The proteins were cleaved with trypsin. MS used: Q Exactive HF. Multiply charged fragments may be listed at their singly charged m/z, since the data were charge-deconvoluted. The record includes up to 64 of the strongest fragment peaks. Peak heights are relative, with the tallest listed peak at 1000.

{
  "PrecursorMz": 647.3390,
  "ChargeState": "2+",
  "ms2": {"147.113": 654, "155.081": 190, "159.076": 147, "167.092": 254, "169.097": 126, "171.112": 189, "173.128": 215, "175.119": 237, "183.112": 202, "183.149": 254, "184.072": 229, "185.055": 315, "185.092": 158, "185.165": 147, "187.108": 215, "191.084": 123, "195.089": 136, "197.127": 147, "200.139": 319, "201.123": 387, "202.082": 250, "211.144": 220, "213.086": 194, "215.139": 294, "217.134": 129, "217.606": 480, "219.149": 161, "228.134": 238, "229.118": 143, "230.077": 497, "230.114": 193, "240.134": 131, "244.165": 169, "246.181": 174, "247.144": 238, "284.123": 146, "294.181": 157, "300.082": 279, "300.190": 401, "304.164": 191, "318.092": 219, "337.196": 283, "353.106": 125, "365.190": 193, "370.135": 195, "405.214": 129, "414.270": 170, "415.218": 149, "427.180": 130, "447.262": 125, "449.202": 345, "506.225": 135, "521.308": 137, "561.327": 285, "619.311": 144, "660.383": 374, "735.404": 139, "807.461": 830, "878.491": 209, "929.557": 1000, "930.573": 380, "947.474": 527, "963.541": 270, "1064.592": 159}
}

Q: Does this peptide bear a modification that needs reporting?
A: None.

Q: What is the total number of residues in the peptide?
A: Length: 12 residues.

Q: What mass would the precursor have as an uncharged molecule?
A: By the relation M = (m/z − 1.00728) × 2, M is 1292.663 Da.

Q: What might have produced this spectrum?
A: NDTGVFVSDIVK
Probability: 99%

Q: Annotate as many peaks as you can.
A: 147.113 y1 +K, 246.181 y2 +V, 561.327 y5 +SDI, 660.383 y6 +V, 807.461 y7 +F, 963.541 y9 +GV, 1064.592 y10 +T, 230.077 b2 +ND, 370.135 b4-H2O, 202.082 a2, 304.164 int. GVF, 405.214 int. TGVF, 415.218 int. VSDI, 449.202 int. FVSD

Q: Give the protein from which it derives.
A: Multiple PDZ domain protein (MPDZ, O75970), residues 1745 to 1756.

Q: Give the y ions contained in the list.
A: y1, y2, y5, y6, y7, y9 and y10.

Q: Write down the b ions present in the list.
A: b2.

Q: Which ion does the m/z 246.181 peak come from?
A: The signal at m/z 246.181 corresponds to y2, namely the last 2 residues (VK), charge 1+.